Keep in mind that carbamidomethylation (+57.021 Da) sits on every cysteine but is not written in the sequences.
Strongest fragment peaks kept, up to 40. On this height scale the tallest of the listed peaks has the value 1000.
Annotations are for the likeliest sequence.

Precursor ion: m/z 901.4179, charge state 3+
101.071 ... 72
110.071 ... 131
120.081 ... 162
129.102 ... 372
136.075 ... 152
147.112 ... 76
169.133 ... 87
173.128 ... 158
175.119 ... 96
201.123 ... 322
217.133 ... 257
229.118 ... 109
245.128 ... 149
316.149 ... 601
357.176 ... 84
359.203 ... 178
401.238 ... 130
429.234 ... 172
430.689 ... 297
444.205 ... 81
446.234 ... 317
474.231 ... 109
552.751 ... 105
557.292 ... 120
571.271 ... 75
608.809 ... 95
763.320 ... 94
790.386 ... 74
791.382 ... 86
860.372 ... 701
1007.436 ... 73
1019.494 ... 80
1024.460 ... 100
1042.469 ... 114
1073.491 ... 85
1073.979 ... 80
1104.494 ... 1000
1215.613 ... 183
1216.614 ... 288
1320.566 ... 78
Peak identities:
y1+: 175.119
y3+: 359.203
y4+: 474.231
y7+: 763.320
y8+: 860.372
y8++: 430.689
y9+: 1007.436
y10+: 1104.494
y10++: 552.751
y12+: 1320.566
b2+: 201.123
b3+: 316.149
b4+: 429.234
b5+: 557.292
a2+: 173.128
a4+: 401.238
internal PF-CO: 217.133
internal LD: 229.118
internal PF: 245.128
internal DIQ: 357.176
internal PSSEGL: 571.271
immonium Q: 101.071
immonium F: 120.081
Peptide candidates: {"SLDIQPSSEGLGPTSEPFPSSDDSPR": 0.90}
Elemental formula: C114H176N30O46; Theoretical neutral mass: 2701.2355 Da; Mass error: -1.3 ppm; Share of listed intensity explained: 68%; Observed mass: 2701.232 Da
Probable co-eluting peptide: EKFSDASYQSINIPVTQNMVPSSR (3+), giving y4+ 446.234, y7+ 790.386, y9+ 1019.494, y11+ 1215.613

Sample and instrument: Derived from Homo sapiens. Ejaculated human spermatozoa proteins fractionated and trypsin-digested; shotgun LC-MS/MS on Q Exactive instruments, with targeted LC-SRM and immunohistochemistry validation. Sample details: material: ejaculated spermatozoa. The peptides result from digestion with trypsin. Fragmentation mode: HCD.